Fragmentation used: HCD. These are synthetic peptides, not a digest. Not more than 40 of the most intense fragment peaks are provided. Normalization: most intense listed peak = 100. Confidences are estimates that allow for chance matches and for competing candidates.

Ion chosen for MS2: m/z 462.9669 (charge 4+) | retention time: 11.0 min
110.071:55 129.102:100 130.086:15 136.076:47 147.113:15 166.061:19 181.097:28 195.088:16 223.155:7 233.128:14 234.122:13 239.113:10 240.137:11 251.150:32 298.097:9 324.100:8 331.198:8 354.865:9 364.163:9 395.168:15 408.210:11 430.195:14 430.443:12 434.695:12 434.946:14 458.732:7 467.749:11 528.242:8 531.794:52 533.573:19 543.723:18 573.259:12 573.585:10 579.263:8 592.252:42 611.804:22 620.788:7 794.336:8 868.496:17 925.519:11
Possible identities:
* IHTGEKPYEC[Carbamidomethyl]NRC[Carbamidomethyl]GK (prob. 99%)
Mods: carbamidomethylation on C10 and carbamidomethylation on C13 | Formula: C76H121N25O25S2 | Theoretical neutral mass: 1847.8407 Da | Bond coverage: 7 of 14 | Neutral mass: 1847.838 Da | Order taken from the database: T3-K6, Y8-E9, C10-R12, C13-G14
Assignments: 147.113 is y_1; 364.163 is y_3; 794.336 is y_6; 543.723 is y_8++; 592.252 is y_9++; 395.168 is y_9+++; 533.573 is y_13+++; 579.263 is y_14+++; 434.695 is y_14++++; 251.150 is b_2; 129.102 is y_1-H2O; 130.086 is y_1-NH3; 223.155 is a_2; 110.071 is imm. H; 136.076 is imm. Y; 434.946 is y_14++++ 13C